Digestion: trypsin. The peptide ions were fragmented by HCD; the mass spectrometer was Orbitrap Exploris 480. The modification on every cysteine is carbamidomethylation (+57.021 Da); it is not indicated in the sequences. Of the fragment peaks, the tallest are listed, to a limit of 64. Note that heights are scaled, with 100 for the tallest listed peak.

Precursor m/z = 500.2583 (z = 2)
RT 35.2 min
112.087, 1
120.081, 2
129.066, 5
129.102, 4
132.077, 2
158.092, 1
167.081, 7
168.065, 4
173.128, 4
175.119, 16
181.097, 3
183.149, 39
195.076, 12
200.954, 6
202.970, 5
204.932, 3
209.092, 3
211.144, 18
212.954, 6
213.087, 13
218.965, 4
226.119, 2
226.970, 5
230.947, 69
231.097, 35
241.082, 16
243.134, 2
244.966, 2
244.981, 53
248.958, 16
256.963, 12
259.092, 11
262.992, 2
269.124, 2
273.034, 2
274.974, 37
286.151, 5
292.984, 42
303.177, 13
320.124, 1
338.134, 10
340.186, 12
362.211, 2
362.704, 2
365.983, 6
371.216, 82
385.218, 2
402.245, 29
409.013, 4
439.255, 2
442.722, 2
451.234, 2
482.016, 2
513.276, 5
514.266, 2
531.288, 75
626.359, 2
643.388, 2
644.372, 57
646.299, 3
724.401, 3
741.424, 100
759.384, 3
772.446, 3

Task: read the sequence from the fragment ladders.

A precursor at m/z 500.2583 with charge 2+ means a neutral mass of 998.502 Da.

y series, C-terminal end first, starting from the mass of water plus a proton (19.018):
y1 175.119: +156.101 = R
y2 303.177: +128.058 = Q
y3 402.245: +99.068 = V
y4 531.288: +129.043 = E
y5 644.372: +113.084 = L/I
y6 741.424: +97.052 = P
What is left from the last y ion to MH+: 258.09 = maybe E + E

Combined: <gap 258.09>PLEVQR. These steps give only the mass of each gap. L = Leu or Ile.

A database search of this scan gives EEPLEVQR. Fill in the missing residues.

- EE: calculated 258.085, observed 258.09
Calculated mass 998.503 Da; observed 998.502 Da.

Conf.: 0.99
Ions assigned:
- y1+, 175.12
- y2+, 303.18
- y3+, 402.25
- y4+, 531.29
- y5+, 644.37
- y6+, 741.42
- y6++, 371.22
- b2+, 259.09
- y1-NH3+, 158.09
- y2-NH3+, 286.15
- y3-NH3+, 385.22
- y4-H2O+, 513.28
- y4-NH3+, 514.27
- y5-H2O+, 626.36
- y6-NH3+, 724.40
- y6-H2O++, 362.21
- y6-NH3++, 362.70
- b2-H2O+, 241.08
- b3-H2O+, 338.13
- a2+, 231.10
- internal PL-CO, 183.15
- internal PL, 211.14
- internal LE, 243.13
- internal EPL, 340.19
- internal PLEV, 439.26
- imm. R-NH3, 112.09